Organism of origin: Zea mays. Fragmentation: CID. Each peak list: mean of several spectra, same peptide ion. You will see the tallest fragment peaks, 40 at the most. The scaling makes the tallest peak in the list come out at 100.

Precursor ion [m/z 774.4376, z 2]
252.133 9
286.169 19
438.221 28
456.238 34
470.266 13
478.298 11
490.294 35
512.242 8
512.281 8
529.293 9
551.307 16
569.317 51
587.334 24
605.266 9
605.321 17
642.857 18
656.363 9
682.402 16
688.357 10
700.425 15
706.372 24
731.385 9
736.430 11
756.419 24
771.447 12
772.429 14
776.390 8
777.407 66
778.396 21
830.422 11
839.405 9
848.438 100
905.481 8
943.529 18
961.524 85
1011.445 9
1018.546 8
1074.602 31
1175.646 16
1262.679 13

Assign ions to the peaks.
[(490.294, "y4+"), (605.321, "y5+"), (706.372, "y6+"), (777.407, "y7+"), (848.438, "y8+"), (961.524, "y9+"), (1074.602, "y10+"), (1175.646, "y11+"), (1262.679, "y12+"), (286.169, "b3+"), (587.334, "b6+"), (771.447, "b8+"), (943.529, "b10+"), (688.357, "y6-H2O+"), (830.422, "y8-H2O+"), (529.293, "y10-NH3++"), (456.238, "b5-H2O+"), (569.317, "b6-H2O+"), (682.402, "b7-H2O+")]

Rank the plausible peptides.
1. SVVSTLIAATDPFVK, very strong

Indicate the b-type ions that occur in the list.
b3, b6, b8 and b10.